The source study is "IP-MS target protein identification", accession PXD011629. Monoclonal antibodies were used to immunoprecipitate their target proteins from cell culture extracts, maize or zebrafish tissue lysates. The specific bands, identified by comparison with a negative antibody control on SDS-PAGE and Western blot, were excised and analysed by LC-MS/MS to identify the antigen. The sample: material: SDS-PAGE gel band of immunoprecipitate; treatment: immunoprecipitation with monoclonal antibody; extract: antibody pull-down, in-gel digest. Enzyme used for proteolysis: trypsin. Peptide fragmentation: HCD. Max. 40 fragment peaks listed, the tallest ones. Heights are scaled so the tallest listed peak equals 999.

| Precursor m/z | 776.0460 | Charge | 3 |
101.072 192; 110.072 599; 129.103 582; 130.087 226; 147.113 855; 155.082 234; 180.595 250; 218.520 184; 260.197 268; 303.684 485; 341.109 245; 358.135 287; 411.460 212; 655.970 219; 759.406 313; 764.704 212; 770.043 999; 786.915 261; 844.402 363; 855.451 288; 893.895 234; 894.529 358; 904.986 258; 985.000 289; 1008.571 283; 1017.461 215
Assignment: QDNC(cam)VHDLQAHNKEIYTIK (90%)
Calculated mass: 2325.1172 Da
Precursor error: -0.4 ppm
Protein match: F-box-like/WD repeat-containing protein TBL1XR1 (TBL1XR1, Q9BZK7)
Taxon: Homo sapiens
Neutral mass: 2325.116 Da
Order not fixed by the main ion series: Q1-N3, D7-H11, K13-T17
Matched peaks: {"101.072": "a1", "110.072": "imm H", "129.103": "y1-H2O", "130.087": "y1-NH3", "147.113": "y1", "260.197": "y2", "341.109": "b3-NH3", "358.135": "b3", "770.043": "precursor-H2O+++", "786.915": "y13++", "855.451": "y14++", "894.529": "y7", "904.986": "y15++", "985.000": "y16++", "1008.571": "y8"}